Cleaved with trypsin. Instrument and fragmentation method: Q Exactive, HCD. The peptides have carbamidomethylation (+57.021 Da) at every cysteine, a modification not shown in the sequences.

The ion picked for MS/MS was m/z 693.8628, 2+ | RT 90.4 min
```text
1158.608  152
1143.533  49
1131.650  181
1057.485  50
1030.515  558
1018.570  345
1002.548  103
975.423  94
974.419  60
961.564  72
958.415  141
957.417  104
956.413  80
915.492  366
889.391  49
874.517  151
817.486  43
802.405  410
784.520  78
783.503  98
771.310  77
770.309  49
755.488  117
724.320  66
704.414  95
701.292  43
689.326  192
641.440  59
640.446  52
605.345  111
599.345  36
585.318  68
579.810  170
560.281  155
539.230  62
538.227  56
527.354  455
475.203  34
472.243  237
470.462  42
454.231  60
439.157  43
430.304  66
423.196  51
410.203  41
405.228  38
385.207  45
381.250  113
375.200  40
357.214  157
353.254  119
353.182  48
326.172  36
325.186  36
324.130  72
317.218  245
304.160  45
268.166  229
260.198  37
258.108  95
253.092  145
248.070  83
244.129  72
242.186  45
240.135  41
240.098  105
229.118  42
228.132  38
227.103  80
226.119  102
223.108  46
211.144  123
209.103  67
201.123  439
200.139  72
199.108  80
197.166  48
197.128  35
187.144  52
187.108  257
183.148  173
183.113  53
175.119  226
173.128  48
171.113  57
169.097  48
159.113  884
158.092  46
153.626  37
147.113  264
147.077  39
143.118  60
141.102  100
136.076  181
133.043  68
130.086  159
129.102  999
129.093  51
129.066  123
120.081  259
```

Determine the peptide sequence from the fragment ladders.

The precursor ion (m/z 693.8628, charge 2+) has a neutral mass of 1385.711 Da.

y ladder from the C-terminus, baseline water + proton = 19.018:
y1 175.119: +156.101 = R
y2 304.160: +129.041 = E
y3 375.200: +71.040 = A
y5 560.281: +185.081 = maybe A + N, or G + Q; order not shown
y6 689.326: +129.045 = E
y7 802.405: +113.079 = L/I
y8 915.492: +113.087 = L/I
y9 1030.515: +115.023 = D
y10 1158.608: +128.093 = K
Between the last y ion and the whole peptide (MH+): 228.11 = maybe D + L/I, or E + V, or M + P; order not shown

Reading the b ions from the N-terminus, with a proton (1.007) as the start:
b2 229.118: +228.111 = maybe D + L/I, or E + V, or M + P; order not shown
b3 357.214: +128.096 = K
b4 472.243: +115.029 = D
b5 585.318: +113.075 = L/I

These steps get as far as [gap 228.111]KDLLE[gap 185.081]AER, leaving the gaps open. Leu and Ile weigh the same, so both are written L.

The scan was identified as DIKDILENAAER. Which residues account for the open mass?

228.111 Da is DI, whose residues add up to 228.111.
185.081 Da is NA, whose residues add up to 185.080.
Its calculated mass is 1385.715 Da, and the precursor gives 1385.711.

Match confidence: confident
What each peak is:
y1-NH3+ 158.09
y1+ 175.12
a2+ 201.12
b2+ 229.12
y2+ 304.16
b3+ 357.21
y3+ 375.20
b7-H2O++ 405.23
b4-H2O+ 454.23
b4+ 472.24
y5+ 560.28
y10++ 579.81
b5+ 585.32
y6+ 689.33
y7+ 802.41
y8+ 915.49
y9+ 1030.52
y10+ 1158.61